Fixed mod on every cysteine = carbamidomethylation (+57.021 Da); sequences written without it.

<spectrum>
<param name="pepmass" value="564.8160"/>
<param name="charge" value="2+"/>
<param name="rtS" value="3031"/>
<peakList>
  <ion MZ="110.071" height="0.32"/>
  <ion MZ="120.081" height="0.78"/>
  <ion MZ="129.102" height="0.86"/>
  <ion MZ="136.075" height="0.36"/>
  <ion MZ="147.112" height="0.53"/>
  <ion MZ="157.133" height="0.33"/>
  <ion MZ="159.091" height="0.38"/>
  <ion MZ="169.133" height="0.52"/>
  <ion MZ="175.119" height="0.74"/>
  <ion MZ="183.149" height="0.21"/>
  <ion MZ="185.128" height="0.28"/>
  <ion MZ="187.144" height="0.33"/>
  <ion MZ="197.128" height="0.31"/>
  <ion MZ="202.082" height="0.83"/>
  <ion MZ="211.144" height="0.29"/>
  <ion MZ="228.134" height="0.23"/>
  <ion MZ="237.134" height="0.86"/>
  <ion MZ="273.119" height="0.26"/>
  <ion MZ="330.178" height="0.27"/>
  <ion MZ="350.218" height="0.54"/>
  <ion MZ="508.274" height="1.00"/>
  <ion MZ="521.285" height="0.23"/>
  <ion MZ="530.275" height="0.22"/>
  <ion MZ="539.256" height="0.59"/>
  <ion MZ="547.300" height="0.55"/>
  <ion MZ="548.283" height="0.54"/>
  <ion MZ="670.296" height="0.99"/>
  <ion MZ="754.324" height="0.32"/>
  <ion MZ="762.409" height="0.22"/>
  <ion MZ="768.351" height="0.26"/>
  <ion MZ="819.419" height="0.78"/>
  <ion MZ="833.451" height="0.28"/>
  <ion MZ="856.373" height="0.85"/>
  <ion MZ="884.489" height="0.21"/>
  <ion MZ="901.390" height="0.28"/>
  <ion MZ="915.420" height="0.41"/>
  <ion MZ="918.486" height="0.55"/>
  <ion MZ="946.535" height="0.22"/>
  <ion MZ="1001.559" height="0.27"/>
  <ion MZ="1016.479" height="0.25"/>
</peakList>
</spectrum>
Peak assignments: y1 +K (147.112), y8 (819.419), y9 +V (918.486), y10^2 +P (508.274), b2 +LP (211.144), y1-H2O (129.102), a2 (183.149)
Best match: LPVGDQTLSAK
Match confidence: almost certain
Modified residues: none
Chemical formula: C49H85N13O17
Precursor mass error: -1.1 ppm
Intensity explained: 23%
Bond coverage: 4 of 10
Protein match: Phosphoribosylformylglycinamidine synthase (purL, A0A6N2TJN0)
Protein's organism: Bacteroides intestinalis
Order taken from the database: G4-A10
Probable co-eluting peptide: SGGAWMSNYR, charge 2, m/z 564.74; its peaks: y1 (175.119), b3 (202.082), b4 (273.119), y4 (539.256), y5 (670.296), y6 (856.373)

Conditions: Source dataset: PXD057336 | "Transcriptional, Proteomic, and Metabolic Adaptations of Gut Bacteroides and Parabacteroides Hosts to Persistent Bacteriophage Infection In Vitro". Digestion was done with trypsin. Setup: Orbitrap Exploris 480, HCD.